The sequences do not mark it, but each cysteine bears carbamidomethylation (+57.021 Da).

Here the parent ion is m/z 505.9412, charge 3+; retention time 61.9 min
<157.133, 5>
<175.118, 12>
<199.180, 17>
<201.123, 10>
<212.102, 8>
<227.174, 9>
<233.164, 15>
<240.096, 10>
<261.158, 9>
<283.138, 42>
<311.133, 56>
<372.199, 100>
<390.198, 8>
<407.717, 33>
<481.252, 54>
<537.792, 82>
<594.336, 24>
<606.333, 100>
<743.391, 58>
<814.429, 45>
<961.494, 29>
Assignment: EGAALLFAHGFNIR
Probability correct: 99%
Mods: none; Precursor mass error: +1.6 ppm; Intensity explained: 90%; Bond coverage: 7 of 13; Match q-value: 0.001; Residues whose order the peaks leave open: E1-A4, G10-I13
Fragment ions: y1 = 175.12; y5 = 606.33; y6 = 743.39; y6 2+ = 372.20; y7 = 814.43; y7 2+ = 407.72; y8 = 961.49; y8 2+ = 481.25; y9 2+ = 537.79; y10 2+ = 594.34; b3-H2O = 240.10; b4-H2O = 311.13; int LL-CO = 199.18; int LL = 227.17; int LF-CO = 233.16; int LF = 261.16

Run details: Recorded for this sample: organism: Homo sapiens; material: dental calculus (archaeological); extract: SP3 protein extraction, trypsin digest. The proteins were cleaved with trypsin. These spectra were measured on Q Exactive.